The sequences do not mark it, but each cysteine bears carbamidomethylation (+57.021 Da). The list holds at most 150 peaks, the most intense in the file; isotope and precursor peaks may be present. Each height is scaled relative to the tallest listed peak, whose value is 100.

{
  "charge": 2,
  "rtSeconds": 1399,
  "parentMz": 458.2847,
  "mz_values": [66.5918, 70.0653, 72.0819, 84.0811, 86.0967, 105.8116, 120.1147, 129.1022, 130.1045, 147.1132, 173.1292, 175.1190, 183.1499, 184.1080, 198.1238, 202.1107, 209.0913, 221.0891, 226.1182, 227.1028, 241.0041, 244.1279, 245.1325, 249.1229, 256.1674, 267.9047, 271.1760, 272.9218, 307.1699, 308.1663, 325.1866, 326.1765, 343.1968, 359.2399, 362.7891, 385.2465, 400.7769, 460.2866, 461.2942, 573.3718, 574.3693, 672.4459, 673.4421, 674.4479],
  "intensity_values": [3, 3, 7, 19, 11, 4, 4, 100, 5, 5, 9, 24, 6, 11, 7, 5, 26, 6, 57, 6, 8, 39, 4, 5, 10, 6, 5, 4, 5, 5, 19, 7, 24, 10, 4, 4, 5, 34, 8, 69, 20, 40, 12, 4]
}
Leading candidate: DKVLTAIR, probability 99%
Elemental formula: C40H74N12O12; Mass error: -0.1 ppm; Bonds covered: 6 of 7; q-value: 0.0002; Source protein: Oligopeptide transport ATP-binding protein AmiE (amiE, P0A2U8); Residues: 22-29; Organism: Streptococcus pneumoniae
Ions assigned:
72.0819: immonium V
84.0811: immonium K-17
86.0967: immonium L/I
175.1190: y1
226.1182: b2-18
227.1028: b2-17
244.1279: b2
245.1325: b2 iso1
271.1760: y2-17
325.1866: b3-18
326.1765: b3-17
343.1968: b3
359.2399: y3
385.2465: VLTA internal
400.7769: y7^2
460.2866: y4
461.2942: y4 iso1
573.3718: y5
672.4459: y6

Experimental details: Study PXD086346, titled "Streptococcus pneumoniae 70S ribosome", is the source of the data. Sample origin: Streptococcus pneumoniae TIGR4. Experimental condition: strain: TIGR4; material: purified 70S ribosome; genotype: wild type; extract: in-gel trypsin digest, three gel slices. The digest was prepared with trypsin. Mass spectrometer: Q Exactive HF.